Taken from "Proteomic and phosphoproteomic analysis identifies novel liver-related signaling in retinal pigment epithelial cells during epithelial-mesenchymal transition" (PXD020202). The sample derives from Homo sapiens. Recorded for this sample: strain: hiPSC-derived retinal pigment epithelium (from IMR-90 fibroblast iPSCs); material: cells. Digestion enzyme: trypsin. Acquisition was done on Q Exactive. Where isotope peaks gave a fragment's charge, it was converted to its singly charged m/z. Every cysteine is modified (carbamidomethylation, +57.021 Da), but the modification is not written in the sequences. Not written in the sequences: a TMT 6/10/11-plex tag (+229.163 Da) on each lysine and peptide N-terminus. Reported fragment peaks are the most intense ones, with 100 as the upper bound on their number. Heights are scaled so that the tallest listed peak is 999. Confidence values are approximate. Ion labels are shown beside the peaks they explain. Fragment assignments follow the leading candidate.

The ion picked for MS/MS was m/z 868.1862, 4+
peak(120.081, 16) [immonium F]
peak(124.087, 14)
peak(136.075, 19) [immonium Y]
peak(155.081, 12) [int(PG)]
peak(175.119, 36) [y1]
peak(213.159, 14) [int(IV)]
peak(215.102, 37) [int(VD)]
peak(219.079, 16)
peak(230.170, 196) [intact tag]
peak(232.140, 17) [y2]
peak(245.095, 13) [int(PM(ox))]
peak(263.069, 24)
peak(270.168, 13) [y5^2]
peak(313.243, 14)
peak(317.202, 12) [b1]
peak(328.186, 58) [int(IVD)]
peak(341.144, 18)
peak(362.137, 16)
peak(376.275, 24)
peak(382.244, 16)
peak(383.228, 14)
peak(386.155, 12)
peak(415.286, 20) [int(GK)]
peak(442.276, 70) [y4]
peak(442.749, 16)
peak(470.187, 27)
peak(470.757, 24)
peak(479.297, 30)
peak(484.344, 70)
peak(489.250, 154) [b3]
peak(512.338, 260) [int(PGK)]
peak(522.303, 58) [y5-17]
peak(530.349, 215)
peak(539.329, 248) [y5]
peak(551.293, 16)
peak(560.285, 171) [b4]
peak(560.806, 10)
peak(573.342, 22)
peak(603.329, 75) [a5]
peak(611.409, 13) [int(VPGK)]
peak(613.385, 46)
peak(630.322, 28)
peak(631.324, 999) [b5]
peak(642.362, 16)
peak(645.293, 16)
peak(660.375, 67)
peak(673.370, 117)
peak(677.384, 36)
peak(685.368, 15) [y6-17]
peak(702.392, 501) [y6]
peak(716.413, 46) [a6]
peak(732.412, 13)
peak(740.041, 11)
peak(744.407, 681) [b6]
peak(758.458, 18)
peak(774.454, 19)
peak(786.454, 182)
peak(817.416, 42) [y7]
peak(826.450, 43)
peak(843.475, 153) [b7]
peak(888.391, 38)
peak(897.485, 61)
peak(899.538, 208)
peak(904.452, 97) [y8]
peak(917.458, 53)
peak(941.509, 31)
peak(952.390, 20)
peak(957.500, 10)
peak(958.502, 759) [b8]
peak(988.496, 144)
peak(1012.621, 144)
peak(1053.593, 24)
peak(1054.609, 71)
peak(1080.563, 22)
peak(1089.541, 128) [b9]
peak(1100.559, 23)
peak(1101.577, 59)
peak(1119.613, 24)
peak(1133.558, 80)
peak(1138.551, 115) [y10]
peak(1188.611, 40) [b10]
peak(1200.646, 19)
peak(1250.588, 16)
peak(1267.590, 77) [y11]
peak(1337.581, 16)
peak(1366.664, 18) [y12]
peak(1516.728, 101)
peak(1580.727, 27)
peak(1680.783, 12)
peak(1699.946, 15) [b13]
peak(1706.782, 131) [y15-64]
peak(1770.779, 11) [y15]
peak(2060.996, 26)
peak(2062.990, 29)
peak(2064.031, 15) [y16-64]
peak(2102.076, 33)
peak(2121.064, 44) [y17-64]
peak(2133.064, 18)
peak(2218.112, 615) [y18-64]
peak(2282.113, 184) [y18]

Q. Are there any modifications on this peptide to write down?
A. Yes, the peptide carries oxidation on M15.

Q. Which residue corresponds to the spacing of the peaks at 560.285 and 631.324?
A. That is a gap of 71.039, so it matches alanine (A) (residue mass 71.037).

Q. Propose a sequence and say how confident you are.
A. SGDAAIVDMVPGKPM(ox)CVESFSDYPPLGR (99%)

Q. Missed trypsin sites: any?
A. Missed sites: 0.